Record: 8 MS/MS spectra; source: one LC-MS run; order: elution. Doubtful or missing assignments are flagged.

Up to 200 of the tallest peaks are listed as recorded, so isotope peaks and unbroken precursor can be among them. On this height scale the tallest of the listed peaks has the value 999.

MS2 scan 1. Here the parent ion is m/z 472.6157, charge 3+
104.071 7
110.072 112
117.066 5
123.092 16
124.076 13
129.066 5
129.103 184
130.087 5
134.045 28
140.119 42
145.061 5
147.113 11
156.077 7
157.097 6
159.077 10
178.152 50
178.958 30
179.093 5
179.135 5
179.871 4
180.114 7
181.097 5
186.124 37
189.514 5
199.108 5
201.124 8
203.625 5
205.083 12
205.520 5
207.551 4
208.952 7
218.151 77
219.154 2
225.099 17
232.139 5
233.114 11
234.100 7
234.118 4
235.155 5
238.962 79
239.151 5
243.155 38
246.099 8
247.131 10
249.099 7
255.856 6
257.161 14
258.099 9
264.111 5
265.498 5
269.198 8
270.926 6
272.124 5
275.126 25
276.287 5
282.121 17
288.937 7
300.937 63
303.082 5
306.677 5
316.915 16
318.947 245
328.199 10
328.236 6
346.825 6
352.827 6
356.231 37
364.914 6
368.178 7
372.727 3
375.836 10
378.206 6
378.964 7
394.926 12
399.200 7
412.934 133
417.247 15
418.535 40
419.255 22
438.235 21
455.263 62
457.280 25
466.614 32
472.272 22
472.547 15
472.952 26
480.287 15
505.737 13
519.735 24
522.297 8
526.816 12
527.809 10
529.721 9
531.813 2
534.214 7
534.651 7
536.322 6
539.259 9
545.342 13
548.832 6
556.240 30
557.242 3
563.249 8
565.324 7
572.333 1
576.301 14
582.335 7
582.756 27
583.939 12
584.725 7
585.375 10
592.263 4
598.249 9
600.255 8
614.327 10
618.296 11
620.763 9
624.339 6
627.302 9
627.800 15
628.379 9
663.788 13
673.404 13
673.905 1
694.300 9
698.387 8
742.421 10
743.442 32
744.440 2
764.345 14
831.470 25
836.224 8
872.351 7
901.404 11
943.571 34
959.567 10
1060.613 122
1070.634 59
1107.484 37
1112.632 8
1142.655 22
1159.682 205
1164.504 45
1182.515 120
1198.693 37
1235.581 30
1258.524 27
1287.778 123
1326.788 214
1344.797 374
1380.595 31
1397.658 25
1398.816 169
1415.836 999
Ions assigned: b2 = 129.07; y2-NH3 = 201.12; y2 = 218.15; y2 M+1 = 219.15; b3-H2O = 239.15; b3 = 257.16; y3-H2O = 328.20; a4 = 328.24; b4 = 356.23; y7++ = 372.73; y4 = 417.25; b5 = 457.28; p-H2O+++ = 466.61; y9++ = 480.29; y10-NH3++ = 522.30; b11-H2O++ = 526.82; y5 = 545.34; b6 = 585.38; y6 = 673.40; b8 = 743.44; b8 M+1 = 744.44; y8 = 831.47; y9 = 959.57; y10 = 1060.61; b11 = 1070.63; y11-NH3 = 1142.66; y11 = 1159.68; b12 = 1198.69; y12 = 1287.78; b13 = 1326.79; y13 = 1344.80; p = 1415.84
Rank 1: AGKVTKSAQKAQKA (99%)
Elemental formula: C60H110N20O19
Theoretical neutral mass: 1414.8256 Da
Explained intensity: 50%

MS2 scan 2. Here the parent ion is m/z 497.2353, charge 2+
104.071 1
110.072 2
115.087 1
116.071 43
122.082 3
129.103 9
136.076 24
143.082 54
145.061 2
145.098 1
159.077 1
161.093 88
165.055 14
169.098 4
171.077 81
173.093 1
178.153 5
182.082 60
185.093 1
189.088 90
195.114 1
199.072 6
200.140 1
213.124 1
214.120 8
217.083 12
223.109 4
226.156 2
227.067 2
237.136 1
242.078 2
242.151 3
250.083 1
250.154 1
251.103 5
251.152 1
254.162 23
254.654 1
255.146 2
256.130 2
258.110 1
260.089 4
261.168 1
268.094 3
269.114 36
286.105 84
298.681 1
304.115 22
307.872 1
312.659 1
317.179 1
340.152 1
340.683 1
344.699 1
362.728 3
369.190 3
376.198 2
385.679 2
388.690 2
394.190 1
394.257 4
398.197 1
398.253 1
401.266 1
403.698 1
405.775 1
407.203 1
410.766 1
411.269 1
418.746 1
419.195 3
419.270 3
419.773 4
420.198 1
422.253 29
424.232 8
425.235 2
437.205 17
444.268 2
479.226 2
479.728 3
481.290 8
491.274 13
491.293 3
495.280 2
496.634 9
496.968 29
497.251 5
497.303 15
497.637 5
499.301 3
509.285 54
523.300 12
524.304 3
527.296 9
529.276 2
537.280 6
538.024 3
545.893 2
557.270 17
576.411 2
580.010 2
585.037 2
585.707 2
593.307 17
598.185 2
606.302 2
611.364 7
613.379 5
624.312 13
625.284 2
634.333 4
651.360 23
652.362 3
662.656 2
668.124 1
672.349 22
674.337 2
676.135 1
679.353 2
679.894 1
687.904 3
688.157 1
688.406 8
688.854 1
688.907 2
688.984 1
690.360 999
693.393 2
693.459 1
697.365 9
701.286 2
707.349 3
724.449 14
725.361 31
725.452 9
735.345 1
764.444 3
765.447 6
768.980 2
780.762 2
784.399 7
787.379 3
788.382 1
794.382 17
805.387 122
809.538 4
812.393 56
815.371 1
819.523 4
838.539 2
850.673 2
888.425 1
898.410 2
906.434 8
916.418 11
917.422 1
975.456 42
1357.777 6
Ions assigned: immonium Y = 136.08; AS internal = 159.08; a2 = 161.09; PA internal = 169.10; b2-H2O = 171.08; y1 = 182.08; b2 = 189.09; TD-H2O internal = 199.07; TD internal = 217.08; y2-H2O = 251.10; PR internal = 254.16; PAS internal = 256.13; y2 = 269.11; b3-H2O = 286.11; b3 = 304.12; y3 = 340.15; DPR internal = 369.19; y7-H2O++ = 394.19; y4-H2O = 419.20; y4-H2O M+1 = 420.20; PRPA internal = 422.25; y4 = 437.21; PRPAS internal = 509.29; a5 = 529.28; b5 = 557.27; y5 = 593.31; y6-H2O = 672.35; y6 = 690.36; a7 = 697.37; b7-H2O = 707.35; b7 = 725.36; a8 = 784.40; y7-H2O = 787.38; y7-H2O M+1 = 788.38; b8-H2O = 794.38; y7 = 805.39; b8 = 812.39; y8-H2O = 888.43; y8 = 906.43
Rank 1: STDPRPASY (99%)
Elemental formula: C42H64N12O16
Theoretical neutral mass: 992.4563 Da
Explained intensity: 78%
Taxon: Homo sapiens

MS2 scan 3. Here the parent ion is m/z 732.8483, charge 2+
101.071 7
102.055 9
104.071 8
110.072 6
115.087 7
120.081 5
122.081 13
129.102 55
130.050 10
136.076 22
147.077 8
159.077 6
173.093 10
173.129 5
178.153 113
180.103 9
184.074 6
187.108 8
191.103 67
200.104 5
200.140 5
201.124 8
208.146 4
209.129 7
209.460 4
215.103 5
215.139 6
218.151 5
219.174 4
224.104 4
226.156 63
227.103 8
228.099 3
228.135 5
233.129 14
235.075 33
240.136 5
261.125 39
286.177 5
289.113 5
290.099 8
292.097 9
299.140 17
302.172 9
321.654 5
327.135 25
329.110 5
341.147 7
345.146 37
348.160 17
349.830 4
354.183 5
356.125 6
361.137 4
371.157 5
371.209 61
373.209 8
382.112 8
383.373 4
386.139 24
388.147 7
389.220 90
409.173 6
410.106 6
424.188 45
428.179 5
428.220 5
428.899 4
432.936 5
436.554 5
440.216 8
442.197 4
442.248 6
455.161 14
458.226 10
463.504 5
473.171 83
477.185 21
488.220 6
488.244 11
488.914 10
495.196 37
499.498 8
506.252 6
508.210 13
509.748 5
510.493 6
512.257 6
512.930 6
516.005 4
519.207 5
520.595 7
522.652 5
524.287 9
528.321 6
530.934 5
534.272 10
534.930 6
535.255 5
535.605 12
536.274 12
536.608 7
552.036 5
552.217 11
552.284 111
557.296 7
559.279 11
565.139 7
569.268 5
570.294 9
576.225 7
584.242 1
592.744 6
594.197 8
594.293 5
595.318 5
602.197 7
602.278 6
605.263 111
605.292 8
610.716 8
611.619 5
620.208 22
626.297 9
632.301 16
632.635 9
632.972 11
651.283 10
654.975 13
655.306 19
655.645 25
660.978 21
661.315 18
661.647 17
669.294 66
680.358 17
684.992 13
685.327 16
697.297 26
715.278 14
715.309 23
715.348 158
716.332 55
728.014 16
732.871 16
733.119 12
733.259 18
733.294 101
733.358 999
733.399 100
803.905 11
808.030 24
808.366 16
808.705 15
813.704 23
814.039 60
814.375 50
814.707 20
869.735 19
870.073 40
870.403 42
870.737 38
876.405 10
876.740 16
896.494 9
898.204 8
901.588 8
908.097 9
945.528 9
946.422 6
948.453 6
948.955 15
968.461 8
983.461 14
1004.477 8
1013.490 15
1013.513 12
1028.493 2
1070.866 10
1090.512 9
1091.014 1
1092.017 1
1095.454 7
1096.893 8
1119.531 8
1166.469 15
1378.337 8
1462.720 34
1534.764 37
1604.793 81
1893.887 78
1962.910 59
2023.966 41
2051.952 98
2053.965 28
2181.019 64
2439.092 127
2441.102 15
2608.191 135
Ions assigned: none made
Rank 1: no reliable match

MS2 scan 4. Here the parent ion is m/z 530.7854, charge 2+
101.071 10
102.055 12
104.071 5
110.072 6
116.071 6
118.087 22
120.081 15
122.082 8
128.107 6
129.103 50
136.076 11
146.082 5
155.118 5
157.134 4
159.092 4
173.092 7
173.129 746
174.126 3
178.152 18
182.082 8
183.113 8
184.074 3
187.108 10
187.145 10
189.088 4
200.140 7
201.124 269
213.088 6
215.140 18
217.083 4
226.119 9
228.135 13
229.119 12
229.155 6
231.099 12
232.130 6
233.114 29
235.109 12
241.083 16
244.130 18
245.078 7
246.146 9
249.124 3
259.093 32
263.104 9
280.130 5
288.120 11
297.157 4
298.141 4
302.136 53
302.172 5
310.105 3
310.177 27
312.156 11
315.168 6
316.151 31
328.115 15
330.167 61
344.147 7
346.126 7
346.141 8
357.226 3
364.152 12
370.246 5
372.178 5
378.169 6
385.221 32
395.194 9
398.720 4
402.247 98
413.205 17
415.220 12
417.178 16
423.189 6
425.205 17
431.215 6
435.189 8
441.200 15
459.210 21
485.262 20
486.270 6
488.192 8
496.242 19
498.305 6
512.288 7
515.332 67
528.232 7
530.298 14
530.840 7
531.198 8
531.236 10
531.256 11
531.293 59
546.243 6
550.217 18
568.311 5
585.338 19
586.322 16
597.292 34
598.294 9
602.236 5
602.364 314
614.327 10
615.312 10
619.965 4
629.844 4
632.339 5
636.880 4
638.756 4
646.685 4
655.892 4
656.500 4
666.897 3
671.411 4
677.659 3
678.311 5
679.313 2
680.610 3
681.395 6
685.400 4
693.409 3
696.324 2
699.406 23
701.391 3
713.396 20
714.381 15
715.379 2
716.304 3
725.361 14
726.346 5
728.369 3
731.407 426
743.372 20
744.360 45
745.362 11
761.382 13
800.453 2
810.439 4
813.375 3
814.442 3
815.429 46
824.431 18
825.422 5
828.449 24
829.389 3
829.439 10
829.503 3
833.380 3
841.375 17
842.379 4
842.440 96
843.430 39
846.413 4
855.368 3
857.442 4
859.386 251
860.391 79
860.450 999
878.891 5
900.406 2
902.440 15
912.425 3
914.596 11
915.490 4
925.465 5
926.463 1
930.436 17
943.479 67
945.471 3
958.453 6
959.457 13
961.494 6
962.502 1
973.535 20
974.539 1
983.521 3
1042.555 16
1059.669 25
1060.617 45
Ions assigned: immonium Q = 101.07; immonium E = 102.06; y1 = 118.09; a2 = 173.13; b2-H2O = 183.11; ES-CO internal = 189.09; b2 = 201.12; ES internal = 217.08; y2-H2O = 228.14; y2-NH3 = 229.12; EE-CO internal = 231.10; EE-H2O internal = 241.08; y2 = 246.15; EE internal = 259.09; a3 = 302.17; b3-H2O = 312.16; EES-H2O internal = 328.12; b3 = 330.17; EES internal = 346.13; SIR internal = 357.23; LEE internal = 372.18; y3-NH3 = 385.22; y3 = 402.25; a4 = 431.22; b4-H2O = 441.20; b4 = 459.21; ESIR internal = 486.27; y4-NH3 = 498.31; y4 = 515.33; b5-H2O = 528.23; b5 = 546.24; y5-NH3 = 585.34; y5 = 602.36; y6-H2O = 713.40; y6-NH3 = 714.38; y6-NH3 M+1 = 715.38; y6 = 731.41; b7 = 815.43; y7-H2O = 842.44; y7-NH3 = 843.43; y7 = 860.45; a8 = 915.49; b8 = 943.48; y8 = 973.54; y8 M+1 = 974.54
Rank 1: SLEESIRQV (99%)
Elemental formula: C44H77N13O17
Theoretical neutral mass: 1059.5560 Da
Explained intensity: 68%
Taxon: Homo sapiens

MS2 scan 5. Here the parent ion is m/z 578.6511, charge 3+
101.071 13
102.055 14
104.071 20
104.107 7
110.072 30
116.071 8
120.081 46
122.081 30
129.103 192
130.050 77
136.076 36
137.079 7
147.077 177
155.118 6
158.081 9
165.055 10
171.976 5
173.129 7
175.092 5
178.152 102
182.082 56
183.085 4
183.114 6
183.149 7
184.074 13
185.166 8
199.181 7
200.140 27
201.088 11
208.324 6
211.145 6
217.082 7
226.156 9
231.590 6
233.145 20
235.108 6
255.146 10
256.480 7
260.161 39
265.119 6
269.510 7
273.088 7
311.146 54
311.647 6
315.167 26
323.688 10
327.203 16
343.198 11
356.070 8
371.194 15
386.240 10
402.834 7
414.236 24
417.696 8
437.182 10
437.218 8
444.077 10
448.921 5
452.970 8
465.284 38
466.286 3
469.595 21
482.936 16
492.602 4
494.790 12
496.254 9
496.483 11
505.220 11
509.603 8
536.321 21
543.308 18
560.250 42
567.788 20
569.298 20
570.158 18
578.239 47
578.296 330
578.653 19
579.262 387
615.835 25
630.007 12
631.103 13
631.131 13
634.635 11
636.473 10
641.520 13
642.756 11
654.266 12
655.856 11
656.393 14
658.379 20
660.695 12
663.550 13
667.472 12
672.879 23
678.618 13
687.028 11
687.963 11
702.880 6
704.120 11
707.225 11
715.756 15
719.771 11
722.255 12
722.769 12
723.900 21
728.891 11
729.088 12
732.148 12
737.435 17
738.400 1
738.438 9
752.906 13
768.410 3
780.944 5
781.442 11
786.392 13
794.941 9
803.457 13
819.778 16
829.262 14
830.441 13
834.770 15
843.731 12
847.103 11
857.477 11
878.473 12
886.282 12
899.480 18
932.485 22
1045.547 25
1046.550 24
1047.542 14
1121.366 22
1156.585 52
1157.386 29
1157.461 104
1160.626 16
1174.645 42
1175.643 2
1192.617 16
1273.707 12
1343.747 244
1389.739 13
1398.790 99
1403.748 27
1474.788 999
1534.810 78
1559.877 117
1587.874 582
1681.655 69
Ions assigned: immonium Q = 101.07; immonium F = 120.08; y1-NH3 = 130.05; y1 = 147.08; b2-NH3 = 183.11; b2 = 200.14; y2 = 260.16; b3 = 315.17; KDV internal = 343.20; a4 = 386.24; b4 = 414.24; p+++ = 578.65; b12++ = 615.84; b14-H2O++ = 728.89; y8-H2O = 899.48; b9 = 932.49; y10 = 1045.55; y10 M+1 = 1046.55; y11 = 1192.62; b13 = 1343.75; b14 = 1474.79; y14 = 1534.81; a15 = 1559.88; b15 = 1587.87
Rank 1: AKDVKFGADARALMLQ (95%)
Elemental formula: C76H128N22O22S
Theoretical neutral mass: 1732.9294 Da
Explained intensity: 47%
Taxon: Homo sapiens

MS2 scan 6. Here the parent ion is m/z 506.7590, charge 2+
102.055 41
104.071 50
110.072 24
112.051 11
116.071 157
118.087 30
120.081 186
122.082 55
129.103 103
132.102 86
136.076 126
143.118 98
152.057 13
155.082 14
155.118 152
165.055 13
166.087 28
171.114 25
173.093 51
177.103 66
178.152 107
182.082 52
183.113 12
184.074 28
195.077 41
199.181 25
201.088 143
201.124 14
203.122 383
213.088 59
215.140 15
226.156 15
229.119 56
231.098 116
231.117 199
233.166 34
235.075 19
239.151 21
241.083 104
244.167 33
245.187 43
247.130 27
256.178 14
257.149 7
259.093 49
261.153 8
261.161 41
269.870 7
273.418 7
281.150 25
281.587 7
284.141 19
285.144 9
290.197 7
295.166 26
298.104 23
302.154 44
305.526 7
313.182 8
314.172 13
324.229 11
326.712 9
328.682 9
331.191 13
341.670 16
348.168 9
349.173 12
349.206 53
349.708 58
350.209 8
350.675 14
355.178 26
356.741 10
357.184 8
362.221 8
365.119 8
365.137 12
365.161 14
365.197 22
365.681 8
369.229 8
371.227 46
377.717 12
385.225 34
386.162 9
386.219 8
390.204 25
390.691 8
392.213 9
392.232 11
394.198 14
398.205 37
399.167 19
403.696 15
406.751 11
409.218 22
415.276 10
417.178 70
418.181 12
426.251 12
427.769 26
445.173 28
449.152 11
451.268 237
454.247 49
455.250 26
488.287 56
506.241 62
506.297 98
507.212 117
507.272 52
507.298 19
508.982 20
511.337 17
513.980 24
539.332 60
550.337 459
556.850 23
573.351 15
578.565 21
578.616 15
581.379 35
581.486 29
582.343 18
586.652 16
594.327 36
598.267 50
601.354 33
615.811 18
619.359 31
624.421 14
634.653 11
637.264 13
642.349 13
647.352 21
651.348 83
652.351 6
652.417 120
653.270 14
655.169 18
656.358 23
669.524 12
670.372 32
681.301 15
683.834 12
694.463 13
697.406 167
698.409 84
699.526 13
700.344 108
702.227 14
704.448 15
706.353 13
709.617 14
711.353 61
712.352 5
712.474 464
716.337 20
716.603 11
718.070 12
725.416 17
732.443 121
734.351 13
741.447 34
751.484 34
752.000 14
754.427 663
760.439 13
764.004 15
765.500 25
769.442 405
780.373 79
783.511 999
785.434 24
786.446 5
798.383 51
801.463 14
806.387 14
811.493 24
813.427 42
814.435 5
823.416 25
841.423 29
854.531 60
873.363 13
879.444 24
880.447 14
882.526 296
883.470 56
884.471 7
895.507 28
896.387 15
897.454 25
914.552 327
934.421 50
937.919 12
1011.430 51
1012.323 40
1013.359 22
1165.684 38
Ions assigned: a1 = 102.06; immonium F = 120.08; immonium Y = 136.08; y1 = 182.08; a2 = 231.10; b2-H2O = 241.08; b2 = 259.09; y2 = 295.17; b3-H2O = 298.10; y5++ = 349.21; b6-H2O++ = 350.68; y6++ = 377.72; b4-H2O = 445.17; y3 = 451.27; y4 = 550.34; y5 = 697.41; y5 M+1 = 698.41; b6-H2O = 700.34; y6 = 754.43; b7-H2O = 813.43; b7-H2O M+1 = 814.44; y7 = 883.47; y7 M+1 = 884.47
Rank 1: EEGFVRLY (99%)
Elemental formula: C47H69N11O14
Theoretical neutral mass: 1011.5025 Da
Explained intensity: 25%
Taxon: Homo sapiens
Probable second peptide in the scan: VMAPRTLLL, charge 2, m/z 507.31; its peaks: y1 = 132.10; b2 = 231.12; y2 = 245.19; b3 = 302.15; b6 = 656.36; y6 = 712.47; b7 = 769.44; y7 = 783.51; b8 = 882.53; y8 = 914.55

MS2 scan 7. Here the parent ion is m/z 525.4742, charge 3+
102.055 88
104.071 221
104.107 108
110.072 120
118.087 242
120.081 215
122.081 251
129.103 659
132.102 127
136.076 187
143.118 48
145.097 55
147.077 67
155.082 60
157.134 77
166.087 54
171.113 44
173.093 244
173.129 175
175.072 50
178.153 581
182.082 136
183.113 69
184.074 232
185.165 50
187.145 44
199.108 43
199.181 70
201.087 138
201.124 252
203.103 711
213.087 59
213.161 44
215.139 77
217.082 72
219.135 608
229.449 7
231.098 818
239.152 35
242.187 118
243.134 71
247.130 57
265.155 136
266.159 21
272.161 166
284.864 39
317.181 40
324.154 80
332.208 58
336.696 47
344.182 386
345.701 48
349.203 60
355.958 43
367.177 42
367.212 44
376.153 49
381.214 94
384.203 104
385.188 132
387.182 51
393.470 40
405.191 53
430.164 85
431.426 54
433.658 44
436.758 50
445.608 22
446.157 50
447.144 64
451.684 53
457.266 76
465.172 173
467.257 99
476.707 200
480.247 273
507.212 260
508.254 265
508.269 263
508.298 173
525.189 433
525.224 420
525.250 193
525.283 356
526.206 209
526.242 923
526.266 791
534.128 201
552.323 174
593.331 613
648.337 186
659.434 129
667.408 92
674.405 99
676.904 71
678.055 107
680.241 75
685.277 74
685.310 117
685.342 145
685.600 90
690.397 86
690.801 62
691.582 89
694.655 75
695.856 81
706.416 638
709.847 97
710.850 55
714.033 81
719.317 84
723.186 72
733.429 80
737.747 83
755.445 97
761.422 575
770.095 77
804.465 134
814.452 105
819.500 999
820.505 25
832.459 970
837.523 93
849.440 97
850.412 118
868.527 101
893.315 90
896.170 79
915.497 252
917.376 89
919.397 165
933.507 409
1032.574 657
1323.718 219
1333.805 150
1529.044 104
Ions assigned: none made
Rank 1: no confident match
A peptide near this m/z would explain some peaks: TELLLKEGF, charge 2, m/z 525.30; its peaks: y1 = 166.09; b2 = 231.10; b3 = 344.18; b4 = 457.27; y4 = 480.25; y5 = 593.33; y6 = 706.42; y7 = 819.50

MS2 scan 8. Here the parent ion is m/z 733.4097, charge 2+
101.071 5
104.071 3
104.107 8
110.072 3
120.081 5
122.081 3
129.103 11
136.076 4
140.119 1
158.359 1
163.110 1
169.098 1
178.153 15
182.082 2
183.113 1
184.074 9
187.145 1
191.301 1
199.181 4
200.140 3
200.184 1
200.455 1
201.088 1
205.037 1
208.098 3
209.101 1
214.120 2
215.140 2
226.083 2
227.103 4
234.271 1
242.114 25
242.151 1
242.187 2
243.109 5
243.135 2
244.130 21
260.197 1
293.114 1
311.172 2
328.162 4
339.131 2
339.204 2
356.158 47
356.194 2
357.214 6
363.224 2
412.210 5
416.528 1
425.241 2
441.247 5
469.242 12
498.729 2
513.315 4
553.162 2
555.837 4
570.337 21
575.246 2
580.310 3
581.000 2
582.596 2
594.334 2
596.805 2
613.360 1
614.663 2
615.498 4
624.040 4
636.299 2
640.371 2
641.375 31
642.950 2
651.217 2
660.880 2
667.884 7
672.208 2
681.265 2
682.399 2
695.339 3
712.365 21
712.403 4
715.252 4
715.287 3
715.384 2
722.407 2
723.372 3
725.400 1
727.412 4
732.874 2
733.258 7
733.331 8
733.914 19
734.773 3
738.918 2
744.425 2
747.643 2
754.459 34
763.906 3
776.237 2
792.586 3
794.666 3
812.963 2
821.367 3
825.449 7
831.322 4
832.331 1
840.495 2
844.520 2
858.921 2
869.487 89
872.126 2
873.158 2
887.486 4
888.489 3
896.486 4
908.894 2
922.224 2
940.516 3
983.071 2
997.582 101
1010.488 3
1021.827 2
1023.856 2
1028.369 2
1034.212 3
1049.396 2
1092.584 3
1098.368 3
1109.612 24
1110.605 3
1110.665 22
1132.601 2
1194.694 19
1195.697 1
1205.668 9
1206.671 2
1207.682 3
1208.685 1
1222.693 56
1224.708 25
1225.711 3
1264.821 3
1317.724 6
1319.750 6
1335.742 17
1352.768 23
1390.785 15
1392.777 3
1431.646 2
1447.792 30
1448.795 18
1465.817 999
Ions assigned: immonium Q = 101.07; a2 = 214.12; b2 = 242.11; LAG internal = 242.15; y3 = 244.13; a3 = 328.16; b3-NH3 = 339.13; y4-H2O = 339.20; b3 = 356.16; QNL internal = 356.19; y4 = 357.21; a4 = 441.25; b4 = 469.24; y5 = 513.32; y11++ = 555.84; y6 = 570.34; b5-NH3 = 580.31; y7 = 641.38; y13-H2O++ = 667.88; b6-NH3 = 695.34; b6 = 712.37; y8 = 754.46; b7 = 825.45; y9 = 869.49; b8 = 896.49; y10 = 997.58; b10-NH3 = 1092.58; b10 = 1109.61; y11 = 1110.67; a11 = 1194.69; a11 M+1 = 1195.70; b11-NH3 = 1205.67; b11-NH3 M+1 = 1206.67; y12-NH3 = 1207.68; y12-NH3 M+1 = 1208.69; b11 = 1222.69; y12 = 1224.71; y12 M+1 = 1225.71; b12 = 1319.75; y13-NH3 = 1335.74; y13 = 1352.77; b13 = 1390.79; p = 1465.82
Rank 1: (+42.01)-AQNLKDLAGRLPAG (99%)
Elemental formula: C63H108N20O20
Theoretical neutral mass: 1464.8049 Da
Explained intensity: 83%
Taxon: Homo sapiens

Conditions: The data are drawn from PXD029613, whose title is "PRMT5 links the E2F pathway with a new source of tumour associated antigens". The sample was prepared from Homo sapiens. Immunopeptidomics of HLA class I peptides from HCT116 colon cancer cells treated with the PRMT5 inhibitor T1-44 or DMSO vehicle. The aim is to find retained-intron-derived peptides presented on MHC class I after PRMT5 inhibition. Sample conditions: strain: HCT116; material: colon cancer cells. The analysis was done without digesting the sample with a protease. Which instrument? Orbitrap Fusion Lumos.